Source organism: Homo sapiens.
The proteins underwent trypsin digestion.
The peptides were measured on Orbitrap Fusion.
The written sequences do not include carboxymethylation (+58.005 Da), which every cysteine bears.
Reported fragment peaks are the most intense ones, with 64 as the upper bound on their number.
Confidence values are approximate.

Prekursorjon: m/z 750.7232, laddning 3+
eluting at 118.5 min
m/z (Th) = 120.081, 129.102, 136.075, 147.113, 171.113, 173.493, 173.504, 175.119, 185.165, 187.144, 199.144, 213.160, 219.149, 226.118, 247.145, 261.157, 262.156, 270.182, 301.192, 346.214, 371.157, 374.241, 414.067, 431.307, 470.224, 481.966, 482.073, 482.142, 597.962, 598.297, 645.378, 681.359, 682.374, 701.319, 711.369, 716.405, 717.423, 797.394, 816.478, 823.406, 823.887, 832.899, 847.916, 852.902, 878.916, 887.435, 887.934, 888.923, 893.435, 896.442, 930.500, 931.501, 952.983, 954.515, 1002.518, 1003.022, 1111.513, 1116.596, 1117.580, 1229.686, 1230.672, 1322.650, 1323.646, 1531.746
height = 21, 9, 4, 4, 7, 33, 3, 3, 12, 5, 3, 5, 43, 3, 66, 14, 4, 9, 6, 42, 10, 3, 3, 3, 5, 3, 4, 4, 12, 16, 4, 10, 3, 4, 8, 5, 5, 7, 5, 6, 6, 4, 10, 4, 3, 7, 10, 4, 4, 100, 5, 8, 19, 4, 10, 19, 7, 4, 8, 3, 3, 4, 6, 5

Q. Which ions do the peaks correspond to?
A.
  120.081 immonium F
  129.102 y1-H2O
  136.075 immonium Y
  147.113 y1
  185.165 internal-VL-CO
  199.144 internal-VV
  213.160 internal-VL
  219.149 a2
  247.145 b2
  261.157 y2
  346.214 b3
  371.157 internal-PTGD
  374.241 y3
  470.224 internal-PTGDV
  681.359 y6
  711.369 y12^2
  797.394 y14^2
  847.916 y15^2
  887.435 y16-H2O^2
  887.934 y16-NH3^2
  893.435 y8
  896.442 y16^2
  952.983 y17^2
  1002.518 y18^2
  1003.022 y18^2 iso1
  1322.650 y11
  1323.646 y11 iso1

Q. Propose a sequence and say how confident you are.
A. FVVLPTGDVWSRPDGSYLNK [very high]

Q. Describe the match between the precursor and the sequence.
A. The mass error is -0.1 ppm, as the calculated m/z is 750.7233.

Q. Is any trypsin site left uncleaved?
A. The peptide contains none.